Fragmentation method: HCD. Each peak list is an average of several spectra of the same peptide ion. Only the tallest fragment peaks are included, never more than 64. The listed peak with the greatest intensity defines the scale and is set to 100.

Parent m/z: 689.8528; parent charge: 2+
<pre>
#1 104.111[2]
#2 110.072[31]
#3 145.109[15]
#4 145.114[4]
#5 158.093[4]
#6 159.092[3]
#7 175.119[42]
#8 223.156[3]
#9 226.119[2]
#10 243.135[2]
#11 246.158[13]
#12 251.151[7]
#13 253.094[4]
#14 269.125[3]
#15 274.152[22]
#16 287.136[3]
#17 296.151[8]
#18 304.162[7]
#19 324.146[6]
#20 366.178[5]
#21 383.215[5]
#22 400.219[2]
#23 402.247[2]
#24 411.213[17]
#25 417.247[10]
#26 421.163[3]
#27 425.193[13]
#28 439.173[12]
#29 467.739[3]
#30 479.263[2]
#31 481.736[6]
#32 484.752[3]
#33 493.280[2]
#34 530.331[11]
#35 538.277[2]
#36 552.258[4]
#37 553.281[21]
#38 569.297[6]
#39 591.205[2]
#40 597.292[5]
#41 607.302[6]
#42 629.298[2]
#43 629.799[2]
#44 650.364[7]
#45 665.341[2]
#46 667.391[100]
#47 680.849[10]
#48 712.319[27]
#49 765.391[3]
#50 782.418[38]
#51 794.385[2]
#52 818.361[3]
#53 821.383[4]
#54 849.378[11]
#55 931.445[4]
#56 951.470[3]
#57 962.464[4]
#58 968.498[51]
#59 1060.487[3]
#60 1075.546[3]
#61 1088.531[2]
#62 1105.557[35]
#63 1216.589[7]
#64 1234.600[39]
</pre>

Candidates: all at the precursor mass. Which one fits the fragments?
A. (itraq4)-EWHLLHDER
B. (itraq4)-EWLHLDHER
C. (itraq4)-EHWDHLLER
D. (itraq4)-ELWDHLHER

C: (itraq4)-EHWDHLLER.

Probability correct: 0.99
Annotated peaks: y5 (667.391); y7 (968.498); y1 (175.119); y6 (782.418); y8 (1105.557); immonium H (110.072); b4 (712.319); b1 (274.152); y8^2+ (553.281); b2 (411.213); tag ion (145.109); a1 (246.158); b5^2+ (425.193); HWD internal (439.173); y4 (530.331); b5 (849.378); precursor-18^2+ (680.849); y3 (417.247); HW-28 internal (296.151); HL internal (251.151); y2 (304.162); y5-17 (650.364); HW internal (324.146); a3 (569.297); b6^2+ (481.736); DHL internal (366.178); a2 (383.215); b3 (597.292); b6 (962.464); DH internal (253.094); a5 (821.383); y1-17 (158.093); WDHL internal (552.258); y6-17 (765.391); immonium W (159.092); b7 (1075.546); y7-17 (951.470); HL-28 internal (223.156); y2-17 (287.136); y7^2+ (484.752); y3-17 (400.219); b7^2+ (538.277); LE internal (243.135); y8-17 (1088.531); HLLE internal (493.280); DHLL internal (479.263)